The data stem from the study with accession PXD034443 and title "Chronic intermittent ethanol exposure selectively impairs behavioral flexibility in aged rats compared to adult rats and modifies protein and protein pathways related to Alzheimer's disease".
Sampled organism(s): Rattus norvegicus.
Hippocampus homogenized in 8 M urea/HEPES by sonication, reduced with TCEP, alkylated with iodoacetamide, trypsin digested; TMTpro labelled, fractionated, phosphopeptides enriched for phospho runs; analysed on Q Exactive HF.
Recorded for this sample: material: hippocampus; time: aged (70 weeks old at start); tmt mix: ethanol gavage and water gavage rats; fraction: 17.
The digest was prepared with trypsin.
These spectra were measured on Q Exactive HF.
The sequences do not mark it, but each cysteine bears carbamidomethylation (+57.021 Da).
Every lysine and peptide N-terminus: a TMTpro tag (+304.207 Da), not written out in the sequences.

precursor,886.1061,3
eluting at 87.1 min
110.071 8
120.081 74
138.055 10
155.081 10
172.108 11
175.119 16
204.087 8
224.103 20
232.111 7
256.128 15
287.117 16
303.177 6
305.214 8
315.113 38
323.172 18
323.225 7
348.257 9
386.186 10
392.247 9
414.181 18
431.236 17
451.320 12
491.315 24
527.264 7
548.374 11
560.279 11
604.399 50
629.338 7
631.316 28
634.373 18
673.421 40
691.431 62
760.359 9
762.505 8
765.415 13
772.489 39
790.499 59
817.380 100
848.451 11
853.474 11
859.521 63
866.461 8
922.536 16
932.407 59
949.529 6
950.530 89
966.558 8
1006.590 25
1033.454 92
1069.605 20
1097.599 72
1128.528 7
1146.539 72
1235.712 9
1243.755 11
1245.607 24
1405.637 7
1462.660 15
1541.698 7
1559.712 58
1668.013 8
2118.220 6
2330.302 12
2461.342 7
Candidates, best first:
* SVLSVCFPGCVLTN[+0.9840]GEAEQQR (confident, 99%)
PTMs: deamidation on N14 | Monoisotopic mass: 2655.2957 Da | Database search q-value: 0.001 | Observed mass: 2655.296 Da | Order taken from the database: none
Ion assignments: 120.081 (Imm-F), 155.081 (internal PG), 175.119 (y1), 303.177 (y2), 305.214 (tag ion), 315.113 (internal PGC), 392.247 (b1), 414.181 (internal PGCV), 431.236 (y3), 491.315 (b2), 527.264 (internal PGCVL), 560.279 (y4), 604.399 (b3), 631.316 (y5), 673.421 (b4-H2O), 691.431 (b4), 760.359 (y6), 762.505 (a5), 772.489 (b5-H2O), 790.499 (b5), 817.380 (y7), 922.536 (a6), 932.407 (y8), 950.530 (b6), 1033.454 (y9), 1069.605 (a7), 1097.599 (b7), 1128.528 (y10-H2O), 1146.539 (y10), 1245.607 (y11), 1405.637 (y12), 1462.660 (y13), 1541.698 (y14-H2O), 1559.712 (y14)